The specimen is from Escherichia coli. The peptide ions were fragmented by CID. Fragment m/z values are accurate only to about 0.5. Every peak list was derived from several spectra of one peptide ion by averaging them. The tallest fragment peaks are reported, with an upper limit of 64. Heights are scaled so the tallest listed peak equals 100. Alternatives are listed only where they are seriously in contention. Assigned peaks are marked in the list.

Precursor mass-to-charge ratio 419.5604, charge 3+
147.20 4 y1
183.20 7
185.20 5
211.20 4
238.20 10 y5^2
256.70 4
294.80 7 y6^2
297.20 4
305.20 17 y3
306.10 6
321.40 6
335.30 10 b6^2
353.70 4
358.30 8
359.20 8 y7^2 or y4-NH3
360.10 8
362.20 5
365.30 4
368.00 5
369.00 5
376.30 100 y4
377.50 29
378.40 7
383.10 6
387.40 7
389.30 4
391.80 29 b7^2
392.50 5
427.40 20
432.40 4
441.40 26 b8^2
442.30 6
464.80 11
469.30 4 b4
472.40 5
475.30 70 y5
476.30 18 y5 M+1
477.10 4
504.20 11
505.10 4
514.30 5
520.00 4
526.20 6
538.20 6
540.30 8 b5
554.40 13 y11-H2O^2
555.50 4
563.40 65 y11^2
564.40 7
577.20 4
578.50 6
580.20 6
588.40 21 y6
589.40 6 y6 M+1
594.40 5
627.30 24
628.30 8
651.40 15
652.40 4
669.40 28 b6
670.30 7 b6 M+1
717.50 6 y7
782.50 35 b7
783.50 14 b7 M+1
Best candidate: MSHLAELVASAK
Assignment confidence: high
Competing matches: -
PTMs: none; Explained intensity: 63%; Source protein: Phenylalanine--tRNA ligase alpha subunit (pheS, P08312); Position in protein: 1-12; Stretches of unproven order: S2-L4, S10-A11